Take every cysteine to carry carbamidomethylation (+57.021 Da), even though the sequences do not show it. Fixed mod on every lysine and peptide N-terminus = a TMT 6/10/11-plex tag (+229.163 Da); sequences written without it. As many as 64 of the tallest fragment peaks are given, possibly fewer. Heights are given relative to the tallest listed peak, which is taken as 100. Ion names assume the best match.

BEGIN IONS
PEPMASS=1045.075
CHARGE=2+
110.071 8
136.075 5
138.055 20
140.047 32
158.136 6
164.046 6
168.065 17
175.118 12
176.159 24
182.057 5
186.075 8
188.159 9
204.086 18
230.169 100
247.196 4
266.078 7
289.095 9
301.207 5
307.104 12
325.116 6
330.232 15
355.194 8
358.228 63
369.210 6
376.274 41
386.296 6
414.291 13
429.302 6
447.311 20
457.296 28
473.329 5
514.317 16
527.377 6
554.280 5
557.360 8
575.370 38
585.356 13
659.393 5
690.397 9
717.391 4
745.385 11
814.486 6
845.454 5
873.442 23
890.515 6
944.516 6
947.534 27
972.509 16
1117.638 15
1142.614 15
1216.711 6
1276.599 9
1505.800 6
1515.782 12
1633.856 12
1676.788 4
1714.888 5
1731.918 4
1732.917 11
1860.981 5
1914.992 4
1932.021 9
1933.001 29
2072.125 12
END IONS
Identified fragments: y1 +K 376.274, y2 +A 447.311, y3 +Q 575.370, y4 +D 690.397, y6 +SL 890.515, y7 +G 947.534, y9 +AV 1117.638, y10 +V 1216.711, y15 1731.918, b1 +Q 358.228, b2 +V 457.296, b3 +G 514.317, b4 +A 585.356, b5 +C 745.385, b6 +Q 873.442, b7 +V 972.509, b9 +AV 1142.614, y3-H2O 557.360, y15-NH3 1714.888, a1 330.232, a2 429.302, a5 717.391, a7 944.516, int CQ 289.095, tag ion 230.169
Candidates:
#1 QVGACQVAVGSLDQAK [almost certain]
Formula: C83[13C]8H155N23[15N]2O28S | Theoretical neutral mass: 2088.1403 Da | Share of listed intensity explained: 57% | Bonds covered: 13 of 15 | Protein match: FAM69 protein-kinase domain-containing protein (NEMVEDRAFT_v1g191663, A7SNF2) | Residues: 199-214 | Organism: Nematostella vectensis | Neutral mass: 2088.135 Da

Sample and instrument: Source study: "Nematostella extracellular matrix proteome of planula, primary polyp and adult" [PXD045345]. Organism(s): Nematostella vectensis. Sample conditions: material: decellularized mesoglea (extracellular matrix). The proteins underwent trypsin digestion. Instrument for these spectra: Q Exactive.